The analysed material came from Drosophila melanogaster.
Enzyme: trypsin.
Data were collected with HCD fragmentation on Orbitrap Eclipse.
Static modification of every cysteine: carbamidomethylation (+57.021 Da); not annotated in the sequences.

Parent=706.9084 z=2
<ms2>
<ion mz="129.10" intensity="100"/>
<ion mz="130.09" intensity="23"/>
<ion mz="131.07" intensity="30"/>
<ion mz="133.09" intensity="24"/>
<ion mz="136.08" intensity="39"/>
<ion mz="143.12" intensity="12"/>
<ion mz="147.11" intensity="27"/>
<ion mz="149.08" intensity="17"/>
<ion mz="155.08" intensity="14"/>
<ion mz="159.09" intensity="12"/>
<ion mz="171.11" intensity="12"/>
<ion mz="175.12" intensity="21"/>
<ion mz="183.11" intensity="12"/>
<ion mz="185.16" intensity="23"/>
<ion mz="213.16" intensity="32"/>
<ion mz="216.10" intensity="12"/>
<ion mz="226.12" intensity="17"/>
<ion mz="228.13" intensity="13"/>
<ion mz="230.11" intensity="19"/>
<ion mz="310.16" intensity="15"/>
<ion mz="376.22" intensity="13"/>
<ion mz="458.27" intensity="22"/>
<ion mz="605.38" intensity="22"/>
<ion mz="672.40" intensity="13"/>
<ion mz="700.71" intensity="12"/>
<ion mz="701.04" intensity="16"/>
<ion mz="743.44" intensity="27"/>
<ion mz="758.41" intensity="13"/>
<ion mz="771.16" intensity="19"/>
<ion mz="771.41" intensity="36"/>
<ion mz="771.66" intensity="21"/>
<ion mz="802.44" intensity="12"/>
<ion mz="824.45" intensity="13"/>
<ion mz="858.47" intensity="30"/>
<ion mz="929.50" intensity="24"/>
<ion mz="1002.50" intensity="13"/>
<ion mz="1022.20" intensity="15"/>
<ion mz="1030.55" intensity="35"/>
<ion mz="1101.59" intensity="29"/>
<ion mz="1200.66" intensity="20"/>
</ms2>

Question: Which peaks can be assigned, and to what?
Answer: 175.12: y1 +R | 458.27: y4 +PVS | 672.40: y6 +TL | 743.44: y7 +A | 858.47: y8 +D | 929.50: y9 +A | 1030.55: y10 +T | 1101.59: y11 +A | 1200.66: y12 +V | 213.16: b2 +LV | 824.45: b9-H2O | 185.16: a2

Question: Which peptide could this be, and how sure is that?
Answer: LVVATADATLPVSR (99%)

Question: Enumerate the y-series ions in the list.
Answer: y1, y4, y6, y7, y8, y9, y10, y11 and y12.